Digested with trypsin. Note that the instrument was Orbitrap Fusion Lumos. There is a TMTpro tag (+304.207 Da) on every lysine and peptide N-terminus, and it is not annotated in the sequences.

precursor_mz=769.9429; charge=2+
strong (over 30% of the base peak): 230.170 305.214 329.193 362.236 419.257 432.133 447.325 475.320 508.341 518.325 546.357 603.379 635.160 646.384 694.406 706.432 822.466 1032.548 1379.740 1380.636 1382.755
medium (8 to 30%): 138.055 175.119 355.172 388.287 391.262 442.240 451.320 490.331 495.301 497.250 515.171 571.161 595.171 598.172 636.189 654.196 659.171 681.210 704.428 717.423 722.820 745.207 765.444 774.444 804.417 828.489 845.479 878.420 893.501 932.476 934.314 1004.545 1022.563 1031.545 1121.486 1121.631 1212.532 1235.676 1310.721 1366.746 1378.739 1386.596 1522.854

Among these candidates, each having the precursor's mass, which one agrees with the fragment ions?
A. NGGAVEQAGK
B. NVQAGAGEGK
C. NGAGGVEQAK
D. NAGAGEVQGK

It is B, NVQAGAGEGK. Count of matched b and y ions: 4 for A, 13 for B, 2 for C and 5 for D.

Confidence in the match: 0.99
Peaks accounted for: 305.214: cleaved tag, 391.262: a1, 419.257: b1, 451.320: y1, 490.331: a2, 508.341: y2, 518.325: b2, 646.384: b3, 694.406: y4, 717.423: b4, 765.444: y5, 774.444: b5, 822.466: y6, 845.479: b6, 893.501: y7, 1031.545: b8